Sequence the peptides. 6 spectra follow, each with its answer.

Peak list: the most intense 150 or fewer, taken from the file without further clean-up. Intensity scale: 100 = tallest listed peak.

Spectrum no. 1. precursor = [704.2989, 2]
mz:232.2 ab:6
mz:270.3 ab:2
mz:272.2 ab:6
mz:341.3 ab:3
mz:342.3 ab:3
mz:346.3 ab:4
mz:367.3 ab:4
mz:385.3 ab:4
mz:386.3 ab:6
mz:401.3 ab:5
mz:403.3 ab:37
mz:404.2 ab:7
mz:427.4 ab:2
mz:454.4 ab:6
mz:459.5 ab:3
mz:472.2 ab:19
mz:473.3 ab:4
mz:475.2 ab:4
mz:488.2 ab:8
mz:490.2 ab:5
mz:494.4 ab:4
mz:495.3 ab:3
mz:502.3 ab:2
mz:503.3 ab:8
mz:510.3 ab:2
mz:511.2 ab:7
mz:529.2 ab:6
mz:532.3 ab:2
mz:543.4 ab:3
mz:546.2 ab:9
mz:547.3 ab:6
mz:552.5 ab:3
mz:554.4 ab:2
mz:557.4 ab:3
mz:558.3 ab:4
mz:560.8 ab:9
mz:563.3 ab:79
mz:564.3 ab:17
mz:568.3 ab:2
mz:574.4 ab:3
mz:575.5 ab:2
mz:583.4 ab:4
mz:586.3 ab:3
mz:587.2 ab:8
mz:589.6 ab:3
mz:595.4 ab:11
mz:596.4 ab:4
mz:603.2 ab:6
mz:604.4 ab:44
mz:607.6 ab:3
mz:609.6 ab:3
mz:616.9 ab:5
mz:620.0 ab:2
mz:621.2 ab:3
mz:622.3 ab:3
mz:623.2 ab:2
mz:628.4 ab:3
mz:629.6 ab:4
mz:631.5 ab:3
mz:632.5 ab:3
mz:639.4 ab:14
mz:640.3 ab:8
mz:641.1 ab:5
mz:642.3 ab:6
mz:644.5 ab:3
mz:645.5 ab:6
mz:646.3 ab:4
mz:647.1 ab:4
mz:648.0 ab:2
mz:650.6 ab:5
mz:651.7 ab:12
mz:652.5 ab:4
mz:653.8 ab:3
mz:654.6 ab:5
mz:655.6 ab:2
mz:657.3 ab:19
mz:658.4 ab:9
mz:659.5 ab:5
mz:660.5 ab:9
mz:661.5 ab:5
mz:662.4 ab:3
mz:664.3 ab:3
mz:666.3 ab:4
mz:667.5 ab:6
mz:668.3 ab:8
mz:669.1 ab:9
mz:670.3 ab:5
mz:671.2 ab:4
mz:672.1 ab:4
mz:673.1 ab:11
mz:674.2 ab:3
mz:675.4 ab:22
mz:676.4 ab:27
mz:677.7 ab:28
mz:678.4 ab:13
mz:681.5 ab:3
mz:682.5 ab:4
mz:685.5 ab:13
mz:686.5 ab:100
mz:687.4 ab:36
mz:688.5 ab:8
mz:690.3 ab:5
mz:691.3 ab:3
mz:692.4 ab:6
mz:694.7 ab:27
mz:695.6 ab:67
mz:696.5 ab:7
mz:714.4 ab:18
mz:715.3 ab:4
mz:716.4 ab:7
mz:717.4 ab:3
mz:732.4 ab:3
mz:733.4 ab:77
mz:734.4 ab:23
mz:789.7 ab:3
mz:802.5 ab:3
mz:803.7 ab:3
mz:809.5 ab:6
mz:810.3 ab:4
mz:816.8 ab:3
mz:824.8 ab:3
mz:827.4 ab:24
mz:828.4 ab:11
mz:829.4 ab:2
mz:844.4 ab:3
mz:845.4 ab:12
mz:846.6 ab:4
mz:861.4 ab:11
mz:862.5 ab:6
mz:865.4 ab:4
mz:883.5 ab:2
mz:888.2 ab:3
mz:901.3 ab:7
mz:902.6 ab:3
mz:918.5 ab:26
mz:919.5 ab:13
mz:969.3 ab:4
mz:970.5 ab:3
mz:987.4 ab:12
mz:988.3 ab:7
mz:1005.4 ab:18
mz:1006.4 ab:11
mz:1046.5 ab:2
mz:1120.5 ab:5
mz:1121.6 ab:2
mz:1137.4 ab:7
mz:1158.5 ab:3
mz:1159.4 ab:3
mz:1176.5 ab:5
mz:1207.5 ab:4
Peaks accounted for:
y2 232.2
y4 403.3
y5 563.3
y6 676.4
y7 733.4
y8 861.4
y9 918.5
y11 1120.5
y11(2+) 560.8
y12 1207.5
y12(2+) 604.4
b5 490.2
b7 675.4
b8 732.4
b9 845.4
b12 1176.5
y5-NH3 546.2
y7-NH3 716.4
y8-NH3 844.4
y12-H2O(2+) 595.4
b5-H2O 472.2
b6-H2O 529.2
b7-H2O 657.3
b8-H2O 714.4
b9-H2O 827.4
b10-H2O 987.4
b12-H2O 1158.5
b10 or y10 1005.4
p-H2O(2+) 695.6
y4+i 404.2
b5-H2O+i 473.3
y5+i 564.3
y7-NH3+i 717.4
y7+i 734.4
b9+i 846.6
y8+i 862.5
y9+i 919.5
y11+i 1121.6
Possible identities:
* EASDSGQGLC[Carbamidomethyl]GNGR, probability 99%
Matched intensity: 49%
Protein match: ADAM 17-like protease (A0A8W8II87)
Protein positions: 453-466
Organism: Magallana gigas
Observed mass: 1406.583 Da

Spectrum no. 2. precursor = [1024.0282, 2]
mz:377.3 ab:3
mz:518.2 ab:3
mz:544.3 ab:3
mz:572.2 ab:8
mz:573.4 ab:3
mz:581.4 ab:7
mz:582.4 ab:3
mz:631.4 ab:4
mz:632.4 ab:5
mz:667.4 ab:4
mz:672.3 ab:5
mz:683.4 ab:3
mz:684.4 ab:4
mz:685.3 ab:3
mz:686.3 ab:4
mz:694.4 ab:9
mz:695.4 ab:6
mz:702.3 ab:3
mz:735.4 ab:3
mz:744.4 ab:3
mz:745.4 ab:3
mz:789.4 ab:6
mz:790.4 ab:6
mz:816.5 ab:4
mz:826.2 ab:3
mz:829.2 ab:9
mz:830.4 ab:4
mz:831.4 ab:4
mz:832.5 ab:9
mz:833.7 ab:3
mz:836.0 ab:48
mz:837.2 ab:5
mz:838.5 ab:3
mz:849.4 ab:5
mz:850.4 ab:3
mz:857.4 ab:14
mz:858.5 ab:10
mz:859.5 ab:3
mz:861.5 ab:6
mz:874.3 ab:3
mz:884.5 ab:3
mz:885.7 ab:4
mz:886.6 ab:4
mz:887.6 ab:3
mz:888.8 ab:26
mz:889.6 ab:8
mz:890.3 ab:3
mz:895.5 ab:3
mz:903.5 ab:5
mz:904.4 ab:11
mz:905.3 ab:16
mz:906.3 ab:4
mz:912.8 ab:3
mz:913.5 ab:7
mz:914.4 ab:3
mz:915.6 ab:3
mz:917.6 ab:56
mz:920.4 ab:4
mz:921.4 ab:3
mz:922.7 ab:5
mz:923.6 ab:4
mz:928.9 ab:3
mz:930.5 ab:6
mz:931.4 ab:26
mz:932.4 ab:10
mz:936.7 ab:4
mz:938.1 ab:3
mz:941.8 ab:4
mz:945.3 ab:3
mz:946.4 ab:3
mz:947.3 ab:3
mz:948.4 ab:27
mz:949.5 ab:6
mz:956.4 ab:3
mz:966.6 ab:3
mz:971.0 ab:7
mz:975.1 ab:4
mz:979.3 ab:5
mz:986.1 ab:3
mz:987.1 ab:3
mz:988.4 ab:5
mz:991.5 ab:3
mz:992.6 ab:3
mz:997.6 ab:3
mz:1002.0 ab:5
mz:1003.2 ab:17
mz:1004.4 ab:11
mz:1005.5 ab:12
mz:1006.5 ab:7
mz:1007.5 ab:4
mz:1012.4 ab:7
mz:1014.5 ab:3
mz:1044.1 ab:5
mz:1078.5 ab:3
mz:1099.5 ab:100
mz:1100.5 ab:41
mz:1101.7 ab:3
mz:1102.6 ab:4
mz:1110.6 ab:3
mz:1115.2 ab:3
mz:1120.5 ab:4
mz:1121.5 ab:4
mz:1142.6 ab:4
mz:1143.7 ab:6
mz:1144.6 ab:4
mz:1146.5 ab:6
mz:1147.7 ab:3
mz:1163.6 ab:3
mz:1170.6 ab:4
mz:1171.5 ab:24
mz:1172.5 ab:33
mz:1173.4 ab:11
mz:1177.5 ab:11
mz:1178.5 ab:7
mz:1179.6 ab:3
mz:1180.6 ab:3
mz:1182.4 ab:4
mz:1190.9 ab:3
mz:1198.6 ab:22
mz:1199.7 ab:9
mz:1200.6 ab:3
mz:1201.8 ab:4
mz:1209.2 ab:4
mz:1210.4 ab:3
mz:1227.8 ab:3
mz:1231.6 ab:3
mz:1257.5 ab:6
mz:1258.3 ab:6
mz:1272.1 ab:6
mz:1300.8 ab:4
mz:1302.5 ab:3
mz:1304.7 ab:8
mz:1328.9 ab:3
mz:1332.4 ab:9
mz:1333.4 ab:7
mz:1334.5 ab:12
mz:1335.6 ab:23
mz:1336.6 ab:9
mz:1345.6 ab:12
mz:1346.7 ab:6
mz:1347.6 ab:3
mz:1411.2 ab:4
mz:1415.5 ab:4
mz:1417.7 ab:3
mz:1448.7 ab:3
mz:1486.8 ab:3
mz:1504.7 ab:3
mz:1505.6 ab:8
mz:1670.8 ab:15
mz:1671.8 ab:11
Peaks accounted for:
y6 632.4
y7 745.4
y8 816.5
y11 1099.5
y12 1198.6
y13 1345.6
y16 1670.8
y16(2+) 836.0
y17(2+) 917.6
b6 702.3
b7 849.4
b8 948.4
b10 1102.6
b11 1231.6
b12 1302.5
b5-NH3 572.2
b8-NH3 931.4
a8 920.4
b5-NH3+i 573.4
b7+i 850.4
b8-NH3+i 932.4
b8+i 949.5
y11+i 1100.5
y12+i 1199.7
y13+i 1346.7
y16+i 1671.8
Possible identities:
* NVYPDLFVPGEAIASGEIR, probability 98%
Matched intensity: 38%
Observed mass: 2046.042 Da

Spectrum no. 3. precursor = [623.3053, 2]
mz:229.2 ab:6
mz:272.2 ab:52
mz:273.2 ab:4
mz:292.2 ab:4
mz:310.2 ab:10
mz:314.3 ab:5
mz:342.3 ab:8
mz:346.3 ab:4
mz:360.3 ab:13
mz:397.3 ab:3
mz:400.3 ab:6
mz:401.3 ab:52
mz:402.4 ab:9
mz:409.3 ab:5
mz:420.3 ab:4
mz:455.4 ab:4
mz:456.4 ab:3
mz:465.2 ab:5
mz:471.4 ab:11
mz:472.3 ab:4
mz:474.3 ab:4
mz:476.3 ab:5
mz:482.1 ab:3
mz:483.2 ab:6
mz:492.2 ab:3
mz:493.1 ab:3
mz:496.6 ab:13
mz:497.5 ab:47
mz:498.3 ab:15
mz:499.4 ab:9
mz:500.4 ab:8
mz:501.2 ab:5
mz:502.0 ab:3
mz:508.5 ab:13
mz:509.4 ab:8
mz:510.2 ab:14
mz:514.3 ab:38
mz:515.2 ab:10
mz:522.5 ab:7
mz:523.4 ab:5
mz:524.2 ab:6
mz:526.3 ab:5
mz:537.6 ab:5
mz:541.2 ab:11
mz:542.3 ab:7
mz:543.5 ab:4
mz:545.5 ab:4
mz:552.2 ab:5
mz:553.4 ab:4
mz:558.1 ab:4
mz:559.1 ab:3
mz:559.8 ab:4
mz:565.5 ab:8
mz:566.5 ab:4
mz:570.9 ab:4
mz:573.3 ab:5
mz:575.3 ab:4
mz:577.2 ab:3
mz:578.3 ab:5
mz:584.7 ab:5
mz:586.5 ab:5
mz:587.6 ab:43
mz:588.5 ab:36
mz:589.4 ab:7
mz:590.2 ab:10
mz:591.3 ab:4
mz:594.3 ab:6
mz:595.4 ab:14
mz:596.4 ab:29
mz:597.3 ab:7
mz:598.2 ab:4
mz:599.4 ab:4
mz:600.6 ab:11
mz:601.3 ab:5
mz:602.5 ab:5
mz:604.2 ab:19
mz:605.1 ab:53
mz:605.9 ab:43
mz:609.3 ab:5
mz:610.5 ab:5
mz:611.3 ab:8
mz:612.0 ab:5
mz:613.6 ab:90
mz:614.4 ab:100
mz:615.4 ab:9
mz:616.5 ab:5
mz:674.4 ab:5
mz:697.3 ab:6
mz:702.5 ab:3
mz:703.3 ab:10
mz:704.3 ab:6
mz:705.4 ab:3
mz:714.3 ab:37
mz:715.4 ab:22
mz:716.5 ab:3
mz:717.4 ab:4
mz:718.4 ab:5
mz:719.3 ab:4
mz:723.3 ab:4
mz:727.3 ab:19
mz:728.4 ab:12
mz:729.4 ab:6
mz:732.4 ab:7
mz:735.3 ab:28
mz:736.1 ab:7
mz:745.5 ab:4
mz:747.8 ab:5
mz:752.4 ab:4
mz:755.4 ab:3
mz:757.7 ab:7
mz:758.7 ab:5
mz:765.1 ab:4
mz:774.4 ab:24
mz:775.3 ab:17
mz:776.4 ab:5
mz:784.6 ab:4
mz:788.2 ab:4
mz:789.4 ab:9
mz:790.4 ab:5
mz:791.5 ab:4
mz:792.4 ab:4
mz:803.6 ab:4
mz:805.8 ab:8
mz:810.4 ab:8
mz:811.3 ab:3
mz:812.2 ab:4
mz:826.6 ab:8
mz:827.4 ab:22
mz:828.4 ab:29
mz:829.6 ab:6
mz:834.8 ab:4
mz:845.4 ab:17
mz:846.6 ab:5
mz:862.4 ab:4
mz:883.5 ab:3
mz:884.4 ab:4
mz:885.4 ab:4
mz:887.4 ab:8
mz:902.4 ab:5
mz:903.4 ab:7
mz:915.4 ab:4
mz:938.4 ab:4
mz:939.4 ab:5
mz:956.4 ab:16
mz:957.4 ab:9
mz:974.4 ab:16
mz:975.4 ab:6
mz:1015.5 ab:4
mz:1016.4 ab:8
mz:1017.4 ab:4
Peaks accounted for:
y2 272.2
y3 401.3
y4 514.3
y5 613.6
y6 727.3
b8 845.4
b9 974.4
y5-H2O 595.4
y5-NH3 596.4
y7-H2O 810.4
b7-H2O 714.3
b8-H2O 827.4
b9-H2O 956.4
y7 or b8-NH3 828.4
p-H2O(2+) 614.4
y3+i 402.4
y4+i 515.2
y5-NH3+i 597.3
b7-H2O+i 715.4
b8+i 846.6
b9+i 975.4
Possible identities:
* ESNSTNVLEPR, probability 99%
Matched intensity: 38%
Observed mass: 1244.596 Da

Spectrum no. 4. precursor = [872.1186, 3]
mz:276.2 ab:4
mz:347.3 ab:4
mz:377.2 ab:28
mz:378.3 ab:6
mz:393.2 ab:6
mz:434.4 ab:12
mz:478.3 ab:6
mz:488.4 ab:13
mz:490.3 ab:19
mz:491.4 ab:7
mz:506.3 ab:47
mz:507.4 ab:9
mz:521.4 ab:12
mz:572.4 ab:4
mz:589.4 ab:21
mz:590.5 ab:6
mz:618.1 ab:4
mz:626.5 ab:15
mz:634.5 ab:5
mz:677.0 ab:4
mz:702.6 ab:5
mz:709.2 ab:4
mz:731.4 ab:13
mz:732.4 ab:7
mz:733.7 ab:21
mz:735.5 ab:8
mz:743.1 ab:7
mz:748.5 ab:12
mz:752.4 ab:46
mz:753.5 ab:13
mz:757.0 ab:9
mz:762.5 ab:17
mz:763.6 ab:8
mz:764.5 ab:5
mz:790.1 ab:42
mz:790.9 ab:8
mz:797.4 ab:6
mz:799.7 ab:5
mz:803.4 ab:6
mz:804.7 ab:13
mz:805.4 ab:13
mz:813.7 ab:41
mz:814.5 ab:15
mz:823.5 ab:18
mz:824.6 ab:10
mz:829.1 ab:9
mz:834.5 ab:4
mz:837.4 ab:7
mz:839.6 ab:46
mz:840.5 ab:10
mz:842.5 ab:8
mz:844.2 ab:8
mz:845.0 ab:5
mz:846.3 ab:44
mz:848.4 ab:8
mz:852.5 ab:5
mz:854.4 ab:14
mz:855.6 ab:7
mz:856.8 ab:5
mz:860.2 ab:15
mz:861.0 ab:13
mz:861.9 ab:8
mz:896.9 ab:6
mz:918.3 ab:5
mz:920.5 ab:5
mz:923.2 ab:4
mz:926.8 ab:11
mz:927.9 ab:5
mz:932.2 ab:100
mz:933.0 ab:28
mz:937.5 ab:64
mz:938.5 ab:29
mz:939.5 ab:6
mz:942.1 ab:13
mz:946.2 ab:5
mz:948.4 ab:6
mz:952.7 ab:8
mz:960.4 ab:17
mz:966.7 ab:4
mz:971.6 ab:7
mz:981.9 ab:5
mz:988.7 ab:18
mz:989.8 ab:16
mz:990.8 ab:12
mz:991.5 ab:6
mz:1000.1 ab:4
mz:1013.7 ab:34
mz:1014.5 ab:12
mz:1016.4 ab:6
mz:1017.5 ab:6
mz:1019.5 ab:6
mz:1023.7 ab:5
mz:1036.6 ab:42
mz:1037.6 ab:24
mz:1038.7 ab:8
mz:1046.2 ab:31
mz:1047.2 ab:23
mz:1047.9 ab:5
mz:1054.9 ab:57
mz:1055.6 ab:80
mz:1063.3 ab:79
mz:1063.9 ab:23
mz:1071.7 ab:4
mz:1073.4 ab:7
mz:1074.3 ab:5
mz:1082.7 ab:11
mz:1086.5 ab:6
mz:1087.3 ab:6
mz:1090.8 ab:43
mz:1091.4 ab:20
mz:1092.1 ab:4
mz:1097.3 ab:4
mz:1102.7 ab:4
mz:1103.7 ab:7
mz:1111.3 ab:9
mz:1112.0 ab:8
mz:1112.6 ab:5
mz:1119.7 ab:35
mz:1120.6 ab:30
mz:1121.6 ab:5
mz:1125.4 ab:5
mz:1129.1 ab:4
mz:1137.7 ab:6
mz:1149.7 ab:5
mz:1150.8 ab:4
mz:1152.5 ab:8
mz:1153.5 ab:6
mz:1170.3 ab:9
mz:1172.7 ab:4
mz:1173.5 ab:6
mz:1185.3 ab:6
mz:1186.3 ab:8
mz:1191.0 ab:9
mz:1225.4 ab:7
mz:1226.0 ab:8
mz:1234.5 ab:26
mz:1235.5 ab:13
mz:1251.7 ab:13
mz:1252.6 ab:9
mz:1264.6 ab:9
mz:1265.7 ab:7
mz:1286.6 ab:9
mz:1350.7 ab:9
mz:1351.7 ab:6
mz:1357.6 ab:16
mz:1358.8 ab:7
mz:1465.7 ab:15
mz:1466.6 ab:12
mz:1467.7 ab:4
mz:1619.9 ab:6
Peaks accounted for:
y2 276.2
y3 377.2
y4 490.3
y5 589.4
y6 752.4
y7 823.5
y8 937.5
y9 1036.6
y10 1149.7
y11 1264.6
y19(2+) 1054.9
y20(2+) 1112.0
b4 393.2
b5 506.3
b8 731.4
b11 1152.5
b12 1251.7
b12(2+) 626.5
b13 1350.7
b14 1465.7
b14(2+) 733.7
b15(2+) 790.1
b16(2+) 839.6
b18(2+) 932.2
b19(2+) 1013.7
b20(2+) 1063.3
b21(2+) 1119.7
b22(2+) 1170.3
y5-NH3 572.4
y8-NH3 920.5
y9-NH3 1019.5
y19-H2O(2+) 1046.2
y3+i 378.3
y4+i 491.4
b5+i 507.4
y5+i 590.5
b8+i 732.4
y6+i 753.5
y7+i 824.6
y8+i 938.5
y9+i 1037.6
y10+i 1150.8
b11+i 1153.5
b12+i 1252.6
y11+i 1265.7
b13+i 1351.7
b14+i 1466.6
Possible identities:
* TGAYLPGAYEEVVDIVNAYVLTEK, probability 90%
Matched intensity: 48%
Protein match: Major vault protein (CGI_10024475, K1QQR1)
Protein positions: 203-226
Organism: Magallana gigas
Observed mass: 2613.334 Da

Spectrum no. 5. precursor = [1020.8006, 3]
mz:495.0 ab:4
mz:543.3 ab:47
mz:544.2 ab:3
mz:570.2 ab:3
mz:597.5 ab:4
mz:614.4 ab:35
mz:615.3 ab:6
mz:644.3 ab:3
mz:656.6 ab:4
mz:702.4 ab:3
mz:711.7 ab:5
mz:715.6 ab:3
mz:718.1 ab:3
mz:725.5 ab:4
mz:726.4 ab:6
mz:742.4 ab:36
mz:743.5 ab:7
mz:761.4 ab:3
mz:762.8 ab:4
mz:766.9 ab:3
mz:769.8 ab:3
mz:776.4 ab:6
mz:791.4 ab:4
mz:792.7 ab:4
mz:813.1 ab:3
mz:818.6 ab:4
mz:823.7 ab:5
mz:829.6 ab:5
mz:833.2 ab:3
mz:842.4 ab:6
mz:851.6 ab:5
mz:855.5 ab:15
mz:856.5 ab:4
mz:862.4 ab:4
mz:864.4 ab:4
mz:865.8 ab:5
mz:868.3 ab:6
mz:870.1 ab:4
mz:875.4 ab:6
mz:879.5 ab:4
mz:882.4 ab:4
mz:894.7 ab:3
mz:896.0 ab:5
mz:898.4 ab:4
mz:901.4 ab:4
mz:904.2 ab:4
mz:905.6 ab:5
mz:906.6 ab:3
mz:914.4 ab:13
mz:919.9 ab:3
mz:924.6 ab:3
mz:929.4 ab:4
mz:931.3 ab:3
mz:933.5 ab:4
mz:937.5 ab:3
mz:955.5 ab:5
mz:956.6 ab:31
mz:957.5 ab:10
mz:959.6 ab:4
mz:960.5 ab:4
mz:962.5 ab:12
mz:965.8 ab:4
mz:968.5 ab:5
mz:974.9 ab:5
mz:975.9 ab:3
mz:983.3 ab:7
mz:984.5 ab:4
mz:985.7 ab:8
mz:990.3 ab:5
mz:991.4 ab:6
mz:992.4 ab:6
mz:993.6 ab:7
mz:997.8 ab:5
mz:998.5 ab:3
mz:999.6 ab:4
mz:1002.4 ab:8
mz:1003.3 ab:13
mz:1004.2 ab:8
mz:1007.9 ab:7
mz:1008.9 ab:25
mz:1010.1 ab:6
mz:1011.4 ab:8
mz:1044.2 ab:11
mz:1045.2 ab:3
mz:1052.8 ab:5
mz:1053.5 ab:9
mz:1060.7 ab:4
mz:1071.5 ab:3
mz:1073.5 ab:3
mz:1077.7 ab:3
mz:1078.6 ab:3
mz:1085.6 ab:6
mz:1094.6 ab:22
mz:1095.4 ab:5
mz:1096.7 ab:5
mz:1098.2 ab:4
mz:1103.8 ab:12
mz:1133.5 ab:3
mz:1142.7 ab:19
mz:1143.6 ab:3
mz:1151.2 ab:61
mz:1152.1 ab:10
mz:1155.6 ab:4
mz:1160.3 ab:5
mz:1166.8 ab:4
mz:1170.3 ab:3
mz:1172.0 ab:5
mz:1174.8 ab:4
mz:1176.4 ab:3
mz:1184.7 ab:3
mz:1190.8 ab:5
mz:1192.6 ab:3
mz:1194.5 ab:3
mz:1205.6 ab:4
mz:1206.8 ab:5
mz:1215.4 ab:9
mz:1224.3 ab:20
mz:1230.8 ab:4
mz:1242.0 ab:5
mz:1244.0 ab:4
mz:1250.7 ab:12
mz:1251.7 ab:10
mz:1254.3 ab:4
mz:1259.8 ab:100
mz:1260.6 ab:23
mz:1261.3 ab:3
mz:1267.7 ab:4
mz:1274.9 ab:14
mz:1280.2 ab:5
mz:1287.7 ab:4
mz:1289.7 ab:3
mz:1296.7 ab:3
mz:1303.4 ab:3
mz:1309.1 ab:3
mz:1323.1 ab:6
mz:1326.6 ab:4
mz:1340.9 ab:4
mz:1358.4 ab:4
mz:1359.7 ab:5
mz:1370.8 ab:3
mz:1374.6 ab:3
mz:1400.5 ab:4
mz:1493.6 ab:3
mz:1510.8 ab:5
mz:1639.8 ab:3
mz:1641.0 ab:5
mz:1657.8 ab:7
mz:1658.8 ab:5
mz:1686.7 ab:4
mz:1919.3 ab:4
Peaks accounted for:
y5 543.3
y7 742.4
y8 855.5
y9 956.6
y10 1142.7
y22(2+) 1274.9
y24(2+) 1374.6
b8 761.4
b9 862.4
b15 1510.8
b16 1657.8
b20(2+) 1103.8
b23(2+) 1259.8
b19-H2O(2+) 1044.2
b20-H2O(2+) 1094.6
b23-H2O(2+) 1250.7
y6 or b7 614.4
y21(2+) or b22(2+) 1224.3
y5+i 544.2
y7+i 743.5
y8+i 856.5
y9+i 957.5
y10+i 1143.6
b16+i 1658.8
Possible identities:
* GTPGSITM[Oxidation]TSFDNNAFC[Carbamidomethyl]TWTIQAPVGDR, probability 90%
Matched intensity: 38%
Observed mass: 3059.380 Da

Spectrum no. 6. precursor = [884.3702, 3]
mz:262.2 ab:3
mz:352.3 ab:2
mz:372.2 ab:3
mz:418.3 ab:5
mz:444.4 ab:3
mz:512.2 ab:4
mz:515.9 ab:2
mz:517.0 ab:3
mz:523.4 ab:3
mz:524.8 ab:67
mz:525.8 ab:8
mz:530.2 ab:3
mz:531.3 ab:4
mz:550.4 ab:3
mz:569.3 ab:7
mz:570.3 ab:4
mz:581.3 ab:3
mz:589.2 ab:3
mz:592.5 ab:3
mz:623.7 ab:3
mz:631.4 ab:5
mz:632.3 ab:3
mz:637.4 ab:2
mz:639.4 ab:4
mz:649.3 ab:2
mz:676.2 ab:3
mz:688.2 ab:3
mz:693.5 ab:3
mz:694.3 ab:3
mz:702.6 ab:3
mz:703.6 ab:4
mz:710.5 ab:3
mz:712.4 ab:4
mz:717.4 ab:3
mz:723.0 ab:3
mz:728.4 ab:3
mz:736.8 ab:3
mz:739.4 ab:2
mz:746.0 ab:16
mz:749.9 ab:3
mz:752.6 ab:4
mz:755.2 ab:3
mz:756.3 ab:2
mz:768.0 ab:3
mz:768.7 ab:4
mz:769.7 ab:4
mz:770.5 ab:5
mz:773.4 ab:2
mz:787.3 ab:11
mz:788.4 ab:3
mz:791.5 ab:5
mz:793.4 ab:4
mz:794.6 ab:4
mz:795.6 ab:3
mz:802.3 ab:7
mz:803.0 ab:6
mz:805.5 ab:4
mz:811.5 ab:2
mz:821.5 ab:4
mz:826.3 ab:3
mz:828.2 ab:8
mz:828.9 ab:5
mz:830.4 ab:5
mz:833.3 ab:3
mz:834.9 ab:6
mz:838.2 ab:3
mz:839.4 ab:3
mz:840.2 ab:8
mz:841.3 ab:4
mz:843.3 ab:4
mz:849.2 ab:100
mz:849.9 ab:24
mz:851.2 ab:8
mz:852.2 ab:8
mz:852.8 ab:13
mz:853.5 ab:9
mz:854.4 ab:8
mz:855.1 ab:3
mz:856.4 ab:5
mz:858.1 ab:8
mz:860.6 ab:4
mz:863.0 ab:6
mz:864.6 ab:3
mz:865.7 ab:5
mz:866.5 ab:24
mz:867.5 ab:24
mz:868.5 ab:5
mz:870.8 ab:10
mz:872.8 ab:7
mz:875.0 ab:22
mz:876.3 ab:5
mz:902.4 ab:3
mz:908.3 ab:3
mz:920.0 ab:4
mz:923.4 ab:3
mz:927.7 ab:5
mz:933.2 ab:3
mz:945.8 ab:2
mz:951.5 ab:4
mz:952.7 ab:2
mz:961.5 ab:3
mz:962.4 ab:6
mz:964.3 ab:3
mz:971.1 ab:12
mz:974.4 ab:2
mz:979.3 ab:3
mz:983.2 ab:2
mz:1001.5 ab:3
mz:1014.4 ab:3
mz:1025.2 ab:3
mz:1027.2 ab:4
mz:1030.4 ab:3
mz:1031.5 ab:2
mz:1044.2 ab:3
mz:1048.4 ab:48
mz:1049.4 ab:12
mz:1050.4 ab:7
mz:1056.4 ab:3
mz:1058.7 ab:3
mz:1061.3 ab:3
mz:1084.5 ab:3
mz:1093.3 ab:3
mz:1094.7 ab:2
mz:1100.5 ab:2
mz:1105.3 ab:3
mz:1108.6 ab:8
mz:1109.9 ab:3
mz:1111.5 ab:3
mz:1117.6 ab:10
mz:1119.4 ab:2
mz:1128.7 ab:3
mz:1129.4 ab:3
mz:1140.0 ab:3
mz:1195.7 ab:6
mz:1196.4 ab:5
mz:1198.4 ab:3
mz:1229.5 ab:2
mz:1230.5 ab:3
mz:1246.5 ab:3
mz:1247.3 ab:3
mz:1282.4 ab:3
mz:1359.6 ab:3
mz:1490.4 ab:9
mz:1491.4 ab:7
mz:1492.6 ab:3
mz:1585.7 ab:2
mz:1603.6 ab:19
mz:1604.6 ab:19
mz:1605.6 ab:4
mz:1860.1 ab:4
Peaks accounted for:
y2 262.2
y4 418.3
y6 631.4
y7 791.5
y8 951.5
y9 1048.4
y9(2+) 524.8
b3 372.2
b5 530.2
b8 902.4
b11 1246.5
b13 1490.4
b13(2+) 746.0
b14 1603.6
y15-H2O(2+) 866.5
b19(2+) or b10 1117.6
y9+i 1049.4
b11+i 1247.3
b13+i 1491.4
b14+i 1604.6
Possible identities:
* NQESADQEQSEEDIPC[Carbamidomethyl]C[Carbamidomethyl]NVGVSR, probability 99%
Matched intensity: 28%
Observed mass: 2650.089 Da

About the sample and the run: The biological material was derived from Magallana gigas. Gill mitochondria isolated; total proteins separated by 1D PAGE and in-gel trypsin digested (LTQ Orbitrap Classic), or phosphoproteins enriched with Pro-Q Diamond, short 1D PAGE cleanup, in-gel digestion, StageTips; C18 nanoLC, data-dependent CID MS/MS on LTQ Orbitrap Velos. The sample was digested using trypsin. Fragment masses are of low resolution, good to about 0.5 m/z.